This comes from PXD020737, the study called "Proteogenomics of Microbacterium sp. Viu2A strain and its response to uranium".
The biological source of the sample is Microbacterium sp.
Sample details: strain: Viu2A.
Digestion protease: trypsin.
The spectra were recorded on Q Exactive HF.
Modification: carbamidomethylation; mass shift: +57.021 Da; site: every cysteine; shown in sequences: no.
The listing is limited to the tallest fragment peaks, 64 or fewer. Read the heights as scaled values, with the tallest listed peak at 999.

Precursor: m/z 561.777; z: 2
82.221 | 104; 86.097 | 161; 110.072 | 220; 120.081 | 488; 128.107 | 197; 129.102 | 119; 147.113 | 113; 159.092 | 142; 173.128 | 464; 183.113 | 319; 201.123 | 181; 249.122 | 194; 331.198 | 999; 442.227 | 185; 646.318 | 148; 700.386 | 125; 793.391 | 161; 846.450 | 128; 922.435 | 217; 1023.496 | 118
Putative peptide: VTEFWEPSK (99%)
Mods: none; Elemental formula: C53H75N11O16; Intensity explained: 76%; Bond coverage: 6 of 8; Measured neutral mass: 1121.539 Da
Peak labels:
- y1+, 147.113
- y3+, 331.198
- y5+, 646.318
- y6+, 793.391
- y7+, 922.435
- y8+, 1023.496
- b2+, 201.123
- y1-H2O+, 129.102
- y4-H2O+, 442.227
- b2-H2O+, 183.113
- a2+, 173.128
- Imm-F, 120.081
- Imm-W, 159.092